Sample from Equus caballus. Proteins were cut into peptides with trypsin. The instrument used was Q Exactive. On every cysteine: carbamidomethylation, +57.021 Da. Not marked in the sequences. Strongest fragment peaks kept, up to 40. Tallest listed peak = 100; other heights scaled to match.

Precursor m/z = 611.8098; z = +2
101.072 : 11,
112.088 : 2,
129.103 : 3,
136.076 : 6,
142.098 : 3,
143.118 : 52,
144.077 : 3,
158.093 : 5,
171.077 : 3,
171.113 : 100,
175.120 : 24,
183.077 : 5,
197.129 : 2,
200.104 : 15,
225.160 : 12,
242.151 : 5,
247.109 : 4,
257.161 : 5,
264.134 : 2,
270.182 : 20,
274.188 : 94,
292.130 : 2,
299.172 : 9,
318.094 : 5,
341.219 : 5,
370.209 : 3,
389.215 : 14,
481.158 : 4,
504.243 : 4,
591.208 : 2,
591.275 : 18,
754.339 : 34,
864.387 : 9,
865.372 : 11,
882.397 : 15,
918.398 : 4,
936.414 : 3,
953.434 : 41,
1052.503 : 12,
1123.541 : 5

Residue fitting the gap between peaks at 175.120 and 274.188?
It works out to 99.068, which fits valine (V) (residue mass 99.068).

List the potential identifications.
1. VAVAQYSDDVR [99%]

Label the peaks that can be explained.
171.113 is b2, 274.188 is y2, 143.118 is a2, 953.434 is y8, 754.339 is y6, 175.120 is y1, 270.182 is b3, 591.275 is y5, 882.397 is y7, 200.104 is int(AQ), 389.215 is y3, 1052.503 is y9, 101.072 is Imm-Q, 865.372 is y7-NH3, 864.387 is y7-H2O, 299.172 is int(VAQ), 136.076 is Imm-Y, 257.161 is y2-NH3, 341.219 is b4, 242.151 is int(AVA), 158.093 is y1-NH3, 318.094 is int(SDD), 1123.541 is y10, 481.158 is int(YSDD), 504.243 is y4, 370.209 is int(AVAQ), 936.414 is y8-NH3, 264.134 is int(QY-CO), 112.088 is Imm-R-NH3, 292.130 is int(QY)

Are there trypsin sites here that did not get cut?
No missed sites.

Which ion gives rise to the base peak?
m/z 171.113 is labelled b2, which refers to the first 2 residues (VA), charge 1+.

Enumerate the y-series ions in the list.
y1, y2, y3, y4, y5, y6, y7, y8, y9 and y10.

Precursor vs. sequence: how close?
Computed m/z 611.8068, giving +5.0 ppm error.